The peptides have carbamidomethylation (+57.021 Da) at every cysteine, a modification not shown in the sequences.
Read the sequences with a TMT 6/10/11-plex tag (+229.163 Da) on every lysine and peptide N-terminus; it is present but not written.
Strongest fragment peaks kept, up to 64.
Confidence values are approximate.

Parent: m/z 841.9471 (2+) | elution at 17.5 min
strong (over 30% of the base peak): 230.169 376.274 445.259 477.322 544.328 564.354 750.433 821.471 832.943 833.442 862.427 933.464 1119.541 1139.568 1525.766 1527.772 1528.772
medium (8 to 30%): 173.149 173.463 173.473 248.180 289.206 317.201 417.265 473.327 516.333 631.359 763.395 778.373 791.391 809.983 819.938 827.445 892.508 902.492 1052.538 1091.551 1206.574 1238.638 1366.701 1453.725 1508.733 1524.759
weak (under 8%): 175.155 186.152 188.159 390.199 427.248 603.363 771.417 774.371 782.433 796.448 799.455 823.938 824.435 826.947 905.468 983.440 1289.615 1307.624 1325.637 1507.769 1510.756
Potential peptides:
#1 SQVSCAAWSTK [99%]
Mods: only the fixed ones
Theoretical neutral mass: 1681.8863 Da
Precursor error: -4.0 ppm
Matched intensity: 69%
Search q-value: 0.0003
Source protein: Nucleoporin NUP159 (NUP159, G0SBS8)
Organism: Chaetomium thermophilum
Measured neutral mass: 1681.880 Da
Order not shown by the fragments: none
Fragment ions: y1 = 376.274, y2 = 477.322, y3 = 564.354, y4 = 750.433, y5 = 821.471, y6 = 892.508, y7 = 1052.538, y8 = 1139.568, y9 = 1238.638, y10 = 1366.701, b1 = 317.201, b2 = 445.259, b3 = 544.328, b4 = 631.359, b5 = 791.391, b6 = 862.427, b7 = 933.464, b8 = 1119.541, b9 = 1206.574, b10 = 1307.624, b2-H2O = 427.248, b5-NH3 = 774.371, b10-H2O = 1289.615, a1 = 289.206, a2 = 417.265, a3 = 516.333, a4 = 603.363, a5 = 763.395, a7 = 905.468, a8 = 1091.551, prec-H2O++ = 832.943, prec-NH3++ = 833.442, cleaved tag = 230.169

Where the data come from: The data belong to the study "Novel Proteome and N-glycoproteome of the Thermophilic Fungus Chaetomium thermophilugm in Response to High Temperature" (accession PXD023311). The sample was prepared from Thermochaetoides thermophila. The proteins had been digested by trypsin. MS2 spectra: HCD, acquired on Q Exactive Plus.